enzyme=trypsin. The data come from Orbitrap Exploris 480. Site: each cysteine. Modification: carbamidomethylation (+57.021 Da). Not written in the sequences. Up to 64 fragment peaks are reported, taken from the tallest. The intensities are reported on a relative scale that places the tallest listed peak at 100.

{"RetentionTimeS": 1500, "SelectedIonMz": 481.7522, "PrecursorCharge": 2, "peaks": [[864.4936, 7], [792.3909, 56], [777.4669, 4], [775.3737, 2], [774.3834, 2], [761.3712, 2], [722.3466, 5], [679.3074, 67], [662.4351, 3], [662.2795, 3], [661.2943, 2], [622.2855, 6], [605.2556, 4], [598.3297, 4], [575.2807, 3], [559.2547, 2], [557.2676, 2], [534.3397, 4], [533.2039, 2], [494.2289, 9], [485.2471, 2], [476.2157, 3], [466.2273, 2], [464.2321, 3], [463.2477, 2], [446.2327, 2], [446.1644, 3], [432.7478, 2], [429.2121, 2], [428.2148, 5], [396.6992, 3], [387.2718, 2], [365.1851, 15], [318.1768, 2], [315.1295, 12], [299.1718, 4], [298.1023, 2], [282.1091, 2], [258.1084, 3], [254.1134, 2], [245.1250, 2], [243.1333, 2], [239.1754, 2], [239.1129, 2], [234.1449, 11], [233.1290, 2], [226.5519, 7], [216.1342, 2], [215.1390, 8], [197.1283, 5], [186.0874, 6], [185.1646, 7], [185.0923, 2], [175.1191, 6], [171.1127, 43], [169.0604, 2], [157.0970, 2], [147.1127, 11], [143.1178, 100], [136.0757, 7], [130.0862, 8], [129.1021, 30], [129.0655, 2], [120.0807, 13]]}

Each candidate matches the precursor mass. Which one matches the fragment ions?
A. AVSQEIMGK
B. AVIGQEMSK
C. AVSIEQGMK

Answer: B
Count the b and y ions that match: 5 for A, 10 for B and 5 for C.

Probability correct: 99%
Annotation:
143.12 → a2
679.31 → y6
792.39 → y7
171.11 → b2
129.10 → y1-H2O
365.19 → y3
315.13 → GQE internal
147.11 → y1
234.14 → y2
494.23 → y4
130.09 → y1-NH3
186.09 → GQ internal
622.29 → y5
428.21 → IGQE internal
605.26 → y5-NH3
299.17 → IGQ internal
396.70 → y7²⁺
258.11 → QE internal
662.28 → y6-NH3
476.22 → y4-H2O
661.29 → y6-H2O
446.23 → y8²⁺
216.13 → y2-H2O
774.38 → y7-H2O